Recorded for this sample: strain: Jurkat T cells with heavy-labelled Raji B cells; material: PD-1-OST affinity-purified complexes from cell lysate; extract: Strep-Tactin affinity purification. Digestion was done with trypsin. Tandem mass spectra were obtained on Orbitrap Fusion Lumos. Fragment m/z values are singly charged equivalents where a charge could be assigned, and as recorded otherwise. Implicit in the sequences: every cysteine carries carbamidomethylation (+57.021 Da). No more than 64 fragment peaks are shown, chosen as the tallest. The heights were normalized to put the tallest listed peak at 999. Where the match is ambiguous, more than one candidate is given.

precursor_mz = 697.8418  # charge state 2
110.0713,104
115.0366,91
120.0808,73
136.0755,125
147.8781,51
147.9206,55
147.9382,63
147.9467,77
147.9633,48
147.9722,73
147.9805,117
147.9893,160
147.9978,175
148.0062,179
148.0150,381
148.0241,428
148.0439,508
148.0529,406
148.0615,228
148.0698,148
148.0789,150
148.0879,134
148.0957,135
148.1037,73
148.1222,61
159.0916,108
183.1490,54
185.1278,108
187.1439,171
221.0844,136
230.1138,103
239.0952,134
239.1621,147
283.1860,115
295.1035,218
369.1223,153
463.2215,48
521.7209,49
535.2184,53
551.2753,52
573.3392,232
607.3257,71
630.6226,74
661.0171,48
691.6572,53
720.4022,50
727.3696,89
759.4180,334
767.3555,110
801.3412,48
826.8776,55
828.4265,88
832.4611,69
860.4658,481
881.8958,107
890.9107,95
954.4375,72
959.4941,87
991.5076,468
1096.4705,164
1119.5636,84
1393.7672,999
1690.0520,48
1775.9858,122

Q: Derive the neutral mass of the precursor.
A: (m/z − 1.00728) × 2 = 1393.669 Da.

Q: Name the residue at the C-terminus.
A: Arginine, symbol R.

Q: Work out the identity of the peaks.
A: 120.08 imm. F; 159.09 imm. W; 185.13 y1; 535.22 b5; 551.28 y9-H2O++; 573.34 y5; 759.42 y6; 860.47 y7; 991.51 y8; 1119.56 y9

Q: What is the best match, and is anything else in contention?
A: SSTQMTWGALFR[Label:13C(6)15N(4)] - confident

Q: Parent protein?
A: Exportin-5 (XPO5, Q9HAV4), residues 369 to 380.

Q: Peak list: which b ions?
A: b5.

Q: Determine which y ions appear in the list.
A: y1, y5, y6, y7, y8 and y9.

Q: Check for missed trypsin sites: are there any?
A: Missed sites: 0.